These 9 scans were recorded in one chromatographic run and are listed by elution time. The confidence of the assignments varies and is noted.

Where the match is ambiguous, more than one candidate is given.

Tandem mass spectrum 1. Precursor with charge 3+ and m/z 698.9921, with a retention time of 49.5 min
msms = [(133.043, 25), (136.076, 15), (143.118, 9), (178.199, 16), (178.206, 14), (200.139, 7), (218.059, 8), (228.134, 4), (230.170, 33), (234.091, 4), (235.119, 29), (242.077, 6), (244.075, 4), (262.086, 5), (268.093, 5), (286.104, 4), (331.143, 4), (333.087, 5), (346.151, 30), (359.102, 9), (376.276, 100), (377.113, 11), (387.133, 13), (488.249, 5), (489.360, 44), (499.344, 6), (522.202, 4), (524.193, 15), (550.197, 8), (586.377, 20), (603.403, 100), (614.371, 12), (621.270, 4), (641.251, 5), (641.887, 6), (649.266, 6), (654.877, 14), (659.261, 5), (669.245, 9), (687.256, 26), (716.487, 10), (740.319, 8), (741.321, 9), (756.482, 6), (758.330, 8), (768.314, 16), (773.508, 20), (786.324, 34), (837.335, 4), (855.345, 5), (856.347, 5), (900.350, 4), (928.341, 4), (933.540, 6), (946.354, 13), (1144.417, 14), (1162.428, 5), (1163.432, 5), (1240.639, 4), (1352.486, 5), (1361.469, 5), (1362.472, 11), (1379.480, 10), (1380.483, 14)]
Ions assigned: 133.043 (Imm-C(cam)), 136.076 (Imm-Y), 200.139 (internal IN-CO), 218.059 (internal C[+57.0215]G), 228.134 (internal IN), 230.170 (intact tag), 234.091 (internal C[+57.0215]T-CO), 235.119 (b2), 244.075 (internal C[+57.0215]T-H2O), 262.086 (internal C[+57.0215]T), 331.143 (internal C[+57.0215]GI), 333.087 (internal DC[+57.0215]G), 346.151 (b3-H2O), 359.102 (internal C[+57.0215]TD-H2O), 376.276 (y1), 377.113 (internal C[+57.0215]TD), 387.133 (internal PEC[+57.0215]), 489.360 (y2), 524.193 (b4), 550.197 (internal PEC[+57.0215]Y), 586.377 (y3-NH3), 603.403 (y3), 649.266 (internal PEC[+57.0215]YV), 659.261 (a5), 669.245 (b5-H2O), 687.256 (b5), 716.487 (y4), 756.482 (y5-NH3), 758.330 (a6), 768.314 (b6-H2O), 773.508 (y5), 786.324 (b6), 928.341 (b7-H2O), 933.540 (y6), 946.354 (b7), 1144.417 (b9-H2O), 1162.428 (b9), 1163.432 (b9 M+1), 1361.469 (b11-H2O), 1379.480 (b11), 1380.483 (b11 M+1)
Sequences that fit:
* HPEC[+57.0215]YVC[+57.0215]TDC[+57.0215]GINLK[+229.1629] - near certain

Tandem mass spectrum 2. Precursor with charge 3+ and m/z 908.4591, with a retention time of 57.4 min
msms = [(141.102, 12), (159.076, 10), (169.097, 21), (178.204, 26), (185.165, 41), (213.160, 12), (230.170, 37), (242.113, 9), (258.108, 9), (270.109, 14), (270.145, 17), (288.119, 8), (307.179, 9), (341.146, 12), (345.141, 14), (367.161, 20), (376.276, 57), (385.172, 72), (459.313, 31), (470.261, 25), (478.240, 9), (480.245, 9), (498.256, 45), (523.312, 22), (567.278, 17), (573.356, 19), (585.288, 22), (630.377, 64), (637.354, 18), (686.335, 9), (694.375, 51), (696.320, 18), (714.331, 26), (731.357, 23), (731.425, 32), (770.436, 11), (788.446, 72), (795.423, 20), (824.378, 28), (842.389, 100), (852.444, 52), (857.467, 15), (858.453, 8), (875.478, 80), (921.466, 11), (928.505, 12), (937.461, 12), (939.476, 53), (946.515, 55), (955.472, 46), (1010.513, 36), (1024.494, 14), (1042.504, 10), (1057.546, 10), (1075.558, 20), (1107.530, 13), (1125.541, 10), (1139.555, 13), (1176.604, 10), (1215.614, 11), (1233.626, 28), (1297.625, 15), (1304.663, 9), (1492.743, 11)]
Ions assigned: 185.165 (a2), 213.160 (b2), 230.170 (intact tag), 270.109 (internal ATD-H2O), 270.145 (internal PAT), 288.119 (internal ATD), 345.141 (internal SEQ), 376.276 (y1), 385.172 (internal PATD), 459.313 (y2-CH4SO), 498.256 (internal PATDL), 523.312 (y2), 573.356 (y3-CH4SO), 585.288 (internal PATDLS), 630.377 (y4-CH4SO), 637.354 (y3), 694.375 (y4), 731.425 (y5-CH4SO), 788.446 (y6-CH4SO), 795.423 (y5), 852.444 (y6), 875.478 (y7-CH4SO), 921.466 (y7-H2O), 939.476 (y7), 946.515 (y8-CH4SO), 1010.513 (y8), 1075.558 (y9-CH4SO), 1139.555 (y9), 1176.604 (y10-CH4SO), 1233.626 (y11-CH4SO), 1297.625 (y11), 1304.663 (y12-CH4SO), 1492.743 (y14-CH4SO)
Sequences that fit:
* VIPATDLSEQISTAGTEASGTGNM[+15.9949]K[+229.1629] - very likely

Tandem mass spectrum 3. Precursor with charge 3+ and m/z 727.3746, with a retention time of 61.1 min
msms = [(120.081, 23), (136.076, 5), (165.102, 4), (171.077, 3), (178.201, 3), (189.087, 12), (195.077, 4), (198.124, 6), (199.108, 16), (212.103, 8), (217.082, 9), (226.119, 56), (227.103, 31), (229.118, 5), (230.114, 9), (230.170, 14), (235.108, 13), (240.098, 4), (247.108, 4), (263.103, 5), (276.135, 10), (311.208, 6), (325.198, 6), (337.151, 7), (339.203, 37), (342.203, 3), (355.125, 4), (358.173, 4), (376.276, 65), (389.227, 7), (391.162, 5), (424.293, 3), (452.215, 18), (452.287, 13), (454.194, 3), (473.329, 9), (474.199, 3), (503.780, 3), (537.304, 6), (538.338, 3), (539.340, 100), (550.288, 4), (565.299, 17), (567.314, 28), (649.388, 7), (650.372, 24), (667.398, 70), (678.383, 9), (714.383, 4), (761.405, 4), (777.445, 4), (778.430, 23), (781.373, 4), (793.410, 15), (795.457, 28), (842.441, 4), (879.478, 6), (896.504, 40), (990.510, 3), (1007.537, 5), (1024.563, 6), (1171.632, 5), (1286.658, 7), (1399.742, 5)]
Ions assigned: 120.081 (Imm-F), 136.076 (Imm-Y), 189.087 (a2), 198.124 (internal PQ-CO), 199.108 (internal EP-CO), 212.103 (internal QT-H2O), 217.082 (b2), 226.119 (internal PQ), 227.103 (internal EP), 229.118 (internal LD), 230.114 (internal QT), 230.170 (intact tag), 235.108 (internal DF-CO), 263.103 (internal DF), 276.135 (internal FQ), 339.203 (internal PQI), 342.203 (internal ILD), 358.173 (internal QTQ), 376.276 (y1), 391.162 (internal DFQ), 452.215 (internal PEPQ), 452.287 (internal PQIL), 503.780 (y6-H2O++), 539.340 (y2), 565.299 (internal PEPQI), 567.314 (internal PQILD), 649.388 (y3-H2O), 650.372 (y3-NH3), 667.398 (y3), 678.383 (internal PEPQIL), 714.383 (internal PQILDF), 777.445 (y4-H2O), 778.430 (y4-NH3), 781.373 (b7), 795.457 (y4), 879.478 (y5-NH3), 896.504 (y5), 1007.537 (y6-NH3), 1024.563 (y6), 1171.632 (y7), 1286.658 (y8), 1399.742 (y9)
Sequences that fit:
* SEPEPQILDFQTQQYK[+229.1629] - near certain

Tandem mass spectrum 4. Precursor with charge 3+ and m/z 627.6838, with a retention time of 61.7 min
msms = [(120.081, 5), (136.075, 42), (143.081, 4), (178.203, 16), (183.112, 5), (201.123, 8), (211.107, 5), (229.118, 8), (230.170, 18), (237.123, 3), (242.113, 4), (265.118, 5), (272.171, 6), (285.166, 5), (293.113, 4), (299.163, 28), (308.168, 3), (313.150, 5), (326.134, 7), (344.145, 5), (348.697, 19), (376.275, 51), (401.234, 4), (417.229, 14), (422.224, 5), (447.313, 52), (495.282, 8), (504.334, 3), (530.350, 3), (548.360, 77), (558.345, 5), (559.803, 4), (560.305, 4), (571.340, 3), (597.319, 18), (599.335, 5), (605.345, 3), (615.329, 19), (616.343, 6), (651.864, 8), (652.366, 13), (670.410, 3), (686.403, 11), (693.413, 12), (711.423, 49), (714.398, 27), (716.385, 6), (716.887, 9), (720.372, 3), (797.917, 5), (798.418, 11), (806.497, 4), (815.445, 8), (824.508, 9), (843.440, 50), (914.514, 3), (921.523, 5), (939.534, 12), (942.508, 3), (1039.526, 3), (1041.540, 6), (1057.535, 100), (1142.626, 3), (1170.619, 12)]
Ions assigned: 136.075 (Imm-Y), 183.112 (internal TV-H2O), 201.123 (internal TV), 211.107 (internal VE-H2O), 229.118 (internal VE), 230.170 (intact tag), 237.123 (internal YT-CO), 265.118 (internal YT), 326.134 (internal EVD-H2O), 344.145 (internal EVD), 376.275 (y1), 401.234 (b2), 447.313 (y2), 530.350 (y3-H2O), 548.360 (y3), 597.319 (b4-H2O), 615.329 (b4), 686.403 (a5), 693.413 (y4-H2O), 711.423 (y4), 714.398 (b5), 806.497 (y5-H2O), 815.445 (a6), 824.508 (y5), 843.440 (b6), 914.514 (a7), 921.523 (y6-H2O), 939.534 (y6), 942.508 (b7), 1039.526 (b8-H2O), 1057.535 (b8), 1142.626 (a9), 1170.619 (b9)
Sequences that fit:
* [+229.1629]-GNP[+15.9949]TVEVDLYTAK[+229.1629] - toss-up

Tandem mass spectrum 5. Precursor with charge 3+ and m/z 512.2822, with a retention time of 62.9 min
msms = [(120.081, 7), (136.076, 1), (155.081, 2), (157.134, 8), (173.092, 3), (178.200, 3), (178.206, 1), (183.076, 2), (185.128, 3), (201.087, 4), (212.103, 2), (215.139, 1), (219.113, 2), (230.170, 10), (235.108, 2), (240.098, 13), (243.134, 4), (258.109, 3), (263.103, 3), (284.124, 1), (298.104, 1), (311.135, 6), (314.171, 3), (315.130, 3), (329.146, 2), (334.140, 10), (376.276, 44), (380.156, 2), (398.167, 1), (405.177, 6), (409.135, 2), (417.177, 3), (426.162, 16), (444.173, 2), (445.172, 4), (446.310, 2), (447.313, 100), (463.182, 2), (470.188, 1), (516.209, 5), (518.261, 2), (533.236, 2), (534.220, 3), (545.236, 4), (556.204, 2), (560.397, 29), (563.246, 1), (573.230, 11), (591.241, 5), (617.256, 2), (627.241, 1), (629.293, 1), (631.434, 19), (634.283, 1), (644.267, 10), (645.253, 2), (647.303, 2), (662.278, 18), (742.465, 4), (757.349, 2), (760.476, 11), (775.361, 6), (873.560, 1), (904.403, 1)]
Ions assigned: 120.081 (Imm-F), 157.134 (internal AI-CO), 173.092 (internal EA-CO), 183.076 (internal EA-H2O), 185.128 (internal AI), 201.087 (internal EA), 215.139 (internal IE-CO), 219.113 (internal FA), 230.170 (intact tag), 235.108 (internal DF-CO), 240.098 (b2-H2O), 243.134 (internal IE), 258.109 (b2), 263.103 (internal DF), 311.135 (b3-H2O), 314.171 (internal AIE), 315.130 (internal QAD), 329.146 (b3), 334.140 (internal ADF), 376.276 (y1), 405.177 (internal ADFA), 426.162 (b4-H2O), 444.173 (b4), 447.313 (y2), 560.397 (y3), 563.246 (a5), 573.230 (b5-H2O), 591.241 (b5), 631.434 (y4), 634.283 (a6), 644.267 (b6-H2O), 645.253 (b6-NH3), 662.278 (b6), 742.465 (y5-H2O), 757.349 (b7-H2O), 760.476 (y5), 775.361 (b7), 873.560 (y6), 904.403 (b8)
Sequences that fit:
* EQADFAIEALAK[+229.1629] - near certain

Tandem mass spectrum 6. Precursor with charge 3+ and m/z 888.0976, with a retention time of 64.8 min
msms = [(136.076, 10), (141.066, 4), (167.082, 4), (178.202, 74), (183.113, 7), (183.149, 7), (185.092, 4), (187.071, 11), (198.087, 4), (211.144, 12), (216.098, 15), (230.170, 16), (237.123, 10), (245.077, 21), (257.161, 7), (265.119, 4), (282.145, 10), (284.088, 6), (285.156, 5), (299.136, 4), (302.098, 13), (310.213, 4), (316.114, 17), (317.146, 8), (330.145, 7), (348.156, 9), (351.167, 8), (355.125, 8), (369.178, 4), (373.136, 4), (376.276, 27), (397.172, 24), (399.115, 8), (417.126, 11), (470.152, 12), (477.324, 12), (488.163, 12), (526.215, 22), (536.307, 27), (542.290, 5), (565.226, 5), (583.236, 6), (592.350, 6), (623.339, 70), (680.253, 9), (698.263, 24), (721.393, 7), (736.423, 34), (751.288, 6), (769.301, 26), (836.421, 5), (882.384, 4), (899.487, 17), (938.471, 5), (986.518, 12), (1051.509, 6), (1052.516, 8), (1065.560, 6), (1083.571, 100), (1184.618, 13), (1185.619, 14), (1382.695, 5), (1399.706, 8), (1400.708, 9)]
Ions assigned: 136.076 (Imm-Y), 230.170 (intact tag), 237.123 (a2), 265.119 (b2), 351.167 (a3), 376.276 (y1), 477.324 (y2), 592.350 (y3), 721.393 (y4), 836.421 (y5), 1051.509 (y7), 1400.708 (b13-CH4SO)
Sequences that fit:
* TYNTDVPLVLM[+15.9949]NSFNTDEDTK[+229.1629] - very likely

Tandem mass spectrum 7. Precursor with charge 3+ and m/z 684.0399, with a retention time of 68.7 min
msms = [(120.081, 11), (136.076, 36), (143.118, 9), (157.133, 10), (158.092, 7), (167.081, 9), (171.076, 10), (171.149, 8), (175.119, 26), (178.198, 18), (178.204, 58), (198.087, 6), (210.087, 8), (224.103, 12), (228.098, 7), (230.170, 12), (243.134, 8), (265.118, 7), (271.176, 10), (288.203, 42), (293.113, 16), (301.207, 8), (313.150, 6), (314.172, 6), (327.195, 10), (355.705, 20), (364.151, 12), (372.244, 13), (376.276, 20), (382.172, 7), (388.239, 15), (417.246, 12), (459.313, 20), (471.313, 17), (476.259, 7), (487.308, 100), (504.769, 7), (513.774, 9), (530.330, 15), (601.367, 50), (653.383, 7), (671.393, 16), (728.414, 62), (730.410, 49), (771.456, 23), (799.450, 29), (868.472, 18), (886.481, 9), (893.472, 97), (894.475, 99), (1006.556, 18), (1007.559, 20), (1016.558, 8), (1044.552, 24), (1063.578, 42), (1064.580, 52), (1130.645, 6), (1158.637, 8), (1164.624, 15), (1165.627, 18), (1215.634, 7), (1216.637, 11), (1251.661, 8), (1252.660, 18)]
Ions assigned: 136.076 (Imm-Y), 158.092 (y1-NH3), 175.119 (y1), 230.170 (intact tag), 243.134 (internal LE), 265.118 (internal YE-CO), 271.176 (y2-NH3), 288.203 (y2), 293.113 (internal YE), 301.207 (b1), 314.172 (internal EAL), 364.151 (internal YEA), 372.244 (b2), 417.246 (y3), 471.313 (b3), 530.330 (y4), 601.367 (y5), 653.383 (b5-H2O), 671.393 (b5), 728.414 (b6), 730.410 (y6), 771.456 (a7), 799.450 (b7), 868.472 (b8-H2O), 886.481 (b8), 893.472 (y7), 894.475 (y7 M+1), 1006.556 (y8), 1007.559 (y8 M+1), 1016.558 (a10), 1044.552 (b10), 1063.578 (y9), 1064.580 (y9 M+1), 1164.624 (y10), 1165.627 (y10 M+1), 1251.661 (y11)
Sequences that fit:
* [+229.1629]-AAVP[+15.9949]SGASTGIYEALELR - likely

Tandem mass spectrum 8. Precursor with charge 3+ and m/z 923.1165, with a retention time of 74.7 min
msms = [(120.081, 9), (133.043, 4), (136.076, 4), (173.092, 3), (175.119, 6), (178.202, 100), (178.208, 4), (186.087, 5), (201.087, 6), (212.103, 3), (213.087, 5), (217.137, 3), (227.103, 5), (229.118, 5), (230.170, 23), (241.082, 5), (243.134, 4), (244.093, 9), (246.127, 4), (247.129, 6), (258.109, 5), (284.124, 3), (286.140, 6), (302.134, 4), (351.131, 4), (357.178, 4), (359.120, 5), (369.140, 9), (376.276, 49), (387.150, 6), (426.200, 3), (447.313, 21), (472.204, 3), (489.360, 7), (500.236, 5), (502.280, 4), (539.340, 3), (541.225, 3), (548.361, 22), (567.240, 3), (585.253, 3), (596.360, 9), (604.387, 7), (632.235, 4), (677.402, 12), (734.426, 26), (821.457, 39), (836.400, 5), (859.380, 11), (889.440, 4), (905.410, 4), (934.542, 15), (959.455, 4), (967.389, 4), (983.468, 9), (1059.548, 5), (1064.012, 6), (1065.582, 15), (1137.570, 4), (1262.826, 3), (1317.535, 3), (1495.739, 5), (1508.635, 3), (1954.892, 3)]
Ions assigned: 133.043 (Imm-C(cam)), 173.092 (a2), 201.087 (b2), 230.170 (intact tag), 244.093 (internal DGA), 284.124 (b3-H2O), 286.140 (internal DVA), 302.134 (b3), 357.178 (internal LDGA), 359.120 (internal DGAD), 376.276 (y1), 447.313 (y2), 548.361 (y3), 585.253 (b6-H2O), 677.402 (y4), 734.426 (y5), 821.457 (y6), 859.380 (b9), 934.542 (y7), 1065.582 (y8)
Sequences that fit:
* AETSDVANAVLDGADC[+57.0215]IMLSGETAK[+229.1629] - very likely

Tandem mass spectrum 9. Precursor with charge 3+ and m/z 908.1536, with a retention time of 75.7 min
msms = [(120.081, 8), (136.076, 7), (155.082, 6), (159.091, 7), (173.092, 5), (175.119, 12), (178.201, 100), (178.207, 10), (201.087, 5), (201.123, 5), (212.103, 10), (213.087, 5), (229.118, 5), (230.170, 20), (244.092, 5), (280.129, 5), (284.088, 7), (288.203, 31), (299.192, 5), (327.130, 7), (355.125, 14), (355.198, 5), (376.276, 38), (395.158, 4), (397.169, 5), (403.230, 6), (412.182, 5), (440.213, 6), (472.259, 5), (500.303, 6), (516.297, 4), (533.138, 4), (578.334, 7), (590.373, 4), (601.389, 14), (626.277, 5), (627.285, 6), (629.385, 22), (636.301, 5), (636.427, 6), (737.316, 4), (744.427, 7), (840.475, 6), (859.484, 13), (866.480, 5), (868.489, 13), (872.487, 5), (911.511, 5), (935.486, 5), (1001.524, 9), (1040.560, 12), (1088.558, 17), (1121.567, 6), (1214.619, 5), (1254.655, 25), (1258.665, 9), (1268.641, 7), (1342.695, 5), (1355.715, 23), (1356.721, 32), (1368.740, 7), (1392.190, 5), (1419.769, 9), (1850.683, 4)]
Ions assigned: no ion series assigned
Sequences that fit: no confident match

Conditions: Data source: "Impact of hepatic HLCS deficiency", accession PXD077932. Sample origin: Mus musculus. Sample details: run type: fraction series; material: liver; genotype: Hlcs floxed; time: 24 h fasted; tmt mix: eGFP-injected control and iCre-injected Hlcs liver knockout; fraction: 19. Protein digestion was performed with trypsin. The spectra come from Orbitrap Fusion Lumos, and fragmentation was by HCD.